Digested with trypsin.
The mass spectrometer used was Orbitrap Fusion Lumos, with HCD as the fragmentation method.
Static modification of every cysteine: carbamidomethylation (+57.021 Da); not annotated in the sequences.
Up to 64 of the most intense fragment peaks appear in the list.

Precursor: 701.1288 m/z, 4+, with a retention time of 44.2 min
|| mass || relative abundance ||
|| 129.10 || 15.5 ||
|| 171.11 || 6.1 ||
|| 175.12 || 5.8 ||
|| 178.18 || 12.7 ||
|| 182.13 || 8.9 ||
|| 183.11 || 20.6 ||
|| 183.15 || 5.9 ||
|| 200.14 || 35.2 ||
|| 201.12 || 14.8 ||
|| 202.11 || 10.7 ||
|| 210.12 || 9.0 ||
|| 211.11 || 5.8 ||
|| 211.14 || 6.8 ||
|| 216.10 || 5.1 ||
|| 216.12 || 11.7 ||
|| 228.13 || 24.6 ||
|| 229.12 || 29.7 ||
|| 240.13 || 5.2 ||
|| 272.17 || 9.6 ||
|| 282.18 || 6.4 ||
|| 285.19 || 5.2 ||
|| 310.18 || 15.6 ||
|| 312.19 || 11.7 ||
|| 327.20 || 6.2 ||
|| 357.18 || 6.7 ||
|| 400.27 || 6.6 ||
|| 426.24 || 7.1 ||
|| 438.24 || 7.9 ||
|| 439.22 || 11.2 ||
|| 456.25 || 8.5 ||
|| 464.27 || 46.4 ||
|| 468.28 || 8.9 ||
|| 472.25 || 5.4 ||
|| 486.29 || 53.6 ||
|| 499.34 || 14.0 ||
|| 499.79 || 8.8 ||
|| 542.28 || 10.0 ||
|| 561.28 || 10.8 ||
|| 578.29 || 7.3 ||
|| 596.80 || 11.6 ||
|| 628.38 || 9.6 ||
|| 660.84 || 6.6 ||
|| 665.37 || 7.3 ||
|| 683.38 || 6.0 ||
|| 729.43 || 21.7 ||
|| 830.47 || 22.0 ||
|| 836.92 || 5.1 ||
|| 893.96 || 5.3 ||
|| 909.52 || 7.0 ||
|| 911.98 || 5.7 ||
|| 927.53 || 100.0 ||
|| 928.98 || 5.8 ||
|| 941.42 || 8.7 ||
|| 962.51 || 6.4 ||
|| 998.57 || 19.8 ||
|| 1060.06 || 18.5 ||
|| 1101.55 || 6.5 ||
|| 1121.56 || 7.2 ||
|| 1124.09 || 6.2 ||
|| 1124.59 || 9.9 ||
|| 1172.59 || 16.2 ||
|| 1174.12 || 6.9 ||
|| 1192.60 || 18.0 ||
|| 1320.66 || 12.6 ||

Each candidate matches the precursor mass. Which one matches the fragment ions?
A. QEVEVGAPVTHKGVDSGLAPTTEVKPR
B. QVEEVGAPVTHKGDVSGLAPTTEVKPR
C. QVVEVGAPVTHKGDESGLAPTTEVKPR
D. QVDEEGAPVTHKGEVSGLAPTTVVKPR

Answer: C, QVVEVGAPVTHKGDESGLAPTTEVKPR. How many b and y ions match? 12 for A, 13 for B, 17 for C and 6 for D.

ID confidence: 0.99
Fragment matches: int(GL) (171.11), y1 (175.12), int(VT-18) (183.11), a2 (200.14), int(VT) (201.12), b2-18 (210.12), b2-17 (211.11), b2 (228.13), int(VE) (229.12), y2 (272.17), int(LAP) (282.18), b3-17 (310.18), b3 (327.20), int(EVGA) (357.18), y3 (400.27), b4-18 (438.24), b4-17 (439.22), b4 (456.25), y8(2+) (464.27), y4 (499.34), y9(2+) (499.79), y5 (628.38), b7-18 (665.37), b7 (683.38), y6 (729.43), y7 (830.47), b17-18(2+) (836.92), y8-18 (909.52), y8 (927.53), b19-18(2+) (928.98), y9 (998.57), y20(2+) (1060.06), y22(2+) (1124.09), y22(2+) isotope (1124.59)